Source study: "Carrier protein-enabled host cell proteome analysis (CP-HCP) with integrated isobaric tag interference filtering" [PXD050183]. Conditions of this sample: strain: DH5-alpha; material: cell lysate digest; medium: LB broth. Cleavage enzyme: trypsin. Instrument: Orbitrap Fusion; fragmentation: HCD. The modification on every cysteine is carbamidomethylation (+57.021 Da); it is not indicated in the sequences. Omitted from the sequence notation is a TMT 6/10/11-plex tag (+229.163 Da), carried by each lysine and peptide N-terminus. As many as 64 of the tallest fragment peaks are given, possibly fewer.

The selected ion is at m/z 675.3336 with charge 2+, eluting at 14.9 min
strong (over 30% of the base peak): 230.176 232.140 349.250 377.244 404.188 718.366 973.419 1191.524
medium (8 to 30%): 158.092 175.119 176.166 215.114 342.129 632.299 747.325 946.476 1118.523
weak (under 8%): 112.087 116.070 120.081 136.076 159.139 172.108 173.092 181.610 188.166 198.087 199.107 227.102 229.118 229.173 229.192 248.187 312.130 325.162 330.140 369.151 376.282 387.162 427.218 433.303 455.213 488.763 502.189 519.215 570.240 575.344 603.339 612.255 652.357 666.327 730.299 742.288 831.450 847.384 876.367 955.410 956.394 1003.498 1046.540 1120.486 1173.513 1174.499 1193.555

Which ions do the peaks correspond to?
175.119 is y1; 232.140 is y2; 404.188 is y4; 519.215 is y5; 632.299 is y6; 747.325 is y7; 876.367 is y8; 973.419 is y9; 603.339 is b3; 718.366 is b4; 831.450 is b5; 946.476 is b6; 1003.498 is b7; 1118.523 is b8; 158.092 is y1-NH3; 215.114 is y2-NH3; 330.140 is y3-NH3; 387.162 is y4-NH3; 502.189 is y5-NH3; 730.299 is y7-NH3; 955.410 is y9-H2O; 956.394 is y9-NH3; 575.344 is a3; 666.327 is precursor-H2O++; 199.107 is int PE-CO; 227.102 is int PE; 229.118 is int DL; 342.129 is int PED; 455.213 is int PEDL; 570.240 is int PEDLD; 112.087 is immonium R-NH3; 120.081 is immonium F

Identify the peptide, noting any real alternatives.
FPEDLDGDGR, probability 99%

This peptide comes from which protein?
Trehalose-6-phosphate hydrolase (treC, P28904), residues 211 to 220.

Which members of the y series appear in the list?
y1, y2, y4, y5, y6, y7, y8 and y9.

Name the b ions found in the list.
b3, b4, b5, b6, b7 and b8.

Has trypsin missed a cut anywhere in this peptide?
The peptide contains none.